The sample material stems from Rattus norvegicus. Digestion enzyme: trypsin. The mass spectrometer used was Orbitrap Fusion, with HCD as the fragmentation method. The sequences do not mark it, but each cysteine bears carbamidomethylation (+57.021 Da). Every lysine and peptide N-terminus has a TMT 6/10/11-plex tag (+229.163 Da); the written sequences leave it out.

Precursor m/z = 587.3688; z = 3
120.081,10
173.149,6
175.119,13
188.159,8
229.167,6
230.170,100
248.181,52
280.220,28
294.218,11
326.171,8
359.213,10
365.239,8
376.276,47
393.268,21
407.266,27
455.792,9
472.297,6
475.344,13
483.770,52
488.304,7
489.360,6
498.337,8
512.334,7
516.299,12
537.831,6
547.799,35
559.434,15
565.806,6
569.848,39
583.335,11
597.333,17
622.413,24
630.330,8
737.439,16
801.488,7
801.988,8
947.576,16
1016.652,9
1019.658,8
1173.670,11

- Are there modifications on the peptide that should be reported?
  The answer is no.

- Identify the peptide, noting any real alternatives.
  KPEPLDFVK
Assignment confidence: 0.99

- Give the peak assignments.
  intact tag (230.170); y1 (376.276); b6 2+ (569.848); b3 2+ (407.266); y3 (622.413); y4 (737.439); y6 (947.576); a1 (559.434); y2 (475.344); b1 2+ (294.218); y8 (1173.670); Imm-F (120.081); b4 2+ (455.792); PLD internal (326.171); b5 2+ (512.334)

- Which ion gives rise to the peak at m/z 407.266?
  m/z 407.266 is b3 2+: the first 3 residues (KPE), charge 2+.

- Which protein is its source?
  Zinc finger protein Pegasus (Ikzf5, A6HWW7), residues 5 to 13; number of other genes with the same peptide: 1.

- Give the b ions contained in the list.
  b1, b3, b4, b5 and b6.